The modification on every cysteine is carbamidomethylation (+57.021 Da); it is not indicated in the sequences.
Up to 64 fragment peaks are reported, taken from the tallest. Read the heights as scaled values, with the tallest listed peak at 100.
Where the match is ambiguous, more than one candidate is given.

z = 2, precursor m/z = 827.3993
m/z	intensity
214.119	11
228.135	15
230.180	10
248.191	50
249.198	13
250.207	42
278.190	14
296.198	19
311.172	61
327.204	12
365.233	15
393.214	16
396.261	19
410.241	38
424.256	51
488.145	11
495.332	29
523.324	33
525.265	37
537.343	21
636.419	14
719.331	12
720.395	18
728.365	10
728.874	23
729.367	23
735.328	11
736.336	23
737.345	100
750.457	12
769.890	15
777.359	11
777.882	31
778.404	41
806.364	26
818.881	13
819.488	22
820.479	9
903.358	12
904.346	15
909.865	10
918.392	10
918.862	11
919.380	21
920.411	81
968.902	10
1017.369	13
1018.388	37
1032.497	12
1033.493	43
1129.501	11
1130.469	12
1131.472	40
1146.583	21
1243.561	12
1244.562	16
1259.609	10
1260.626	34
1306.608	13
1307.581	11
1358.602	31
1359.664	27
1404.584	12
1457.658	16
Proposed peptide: VPVNLLNS(+79.97)PDCDVK(+4.03)
Probability: 0.99
Other possibilities: none in contention
PTMs: phosphorylation on S8 and a SILAC label on K14 | Formula: C67H109[2H]4N18O26PS | Calculated monoisotopic mass: 1652.7783 Da | Share of listed intensity explained: 69% | Bond coverage: 10 of 13
Annotated peaks:
- y2+ +VK(+4.03), 250.207
- y3+ +D, 365.233
- y4+ +C, 525.265
- y6+ +PD, 737.345
- y7+ +S(+79.97), 904.346
- y8+ +N, 1018.388
- y9+ +L, 1131.472
- y10+ +L, 1244.562
- y11+ +N, 1358.602
- y12+ +V, 1457.658
- b3+ +VPV, 296.198
- b4+ +N, 410.241
- b5+ +L, 523.324
- b7+ +LN, 750.457
- b12+, 1404.584
- y6-H2O+, 719.331
- y7-H3PO4+, 806.364
- y8-H3PO4+, 920.411
- y9-H3PO4+, 1033.493
- y10-H3PO4+, 1146.583
- y11-H3PO4+, 1260.626
- y13-H3PO4++, 728.874
- b3-H2O+, 278.190
- b4-NH3+, 393.214
- b12-H3PO4+, 1306.608
- a5+, 495.332
- precursor-H3PO4++, 778.404
- precursor-NH3++, 818.881
- int(VN), 214.119
- int(NL), 228.135
- int(PVN), 311.172
- int(VNL), 327.204
- int(PVNL), 424.256
- int(PDCD), 488.145
- int(PVNLL), 537.343

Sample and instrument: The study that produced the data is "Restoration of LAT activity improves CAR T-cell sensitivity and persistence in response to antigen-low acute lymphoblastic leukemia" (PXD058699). The biological source of the sample is Homo sapiens. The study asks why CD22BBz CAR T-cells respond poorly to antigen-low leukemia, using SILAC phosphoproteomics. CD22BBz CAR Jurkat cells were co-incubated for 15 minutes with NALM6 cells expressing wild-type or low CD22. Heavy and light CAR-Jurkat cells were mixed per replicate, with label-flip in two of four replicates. Experimental condition: strain: Jurkat (CD22BBz CAR clone) co-incubated with NALM6; material: cells; time: 15 min co-incubation; extract: phosphopeptides (TiO2 and Fe-NTA enrichment); fraction: high pH fraction 6. Peptides were produced with trypsin as the protease. The spectra come from Q Exactive HF-X, and fragmentation was by HCD.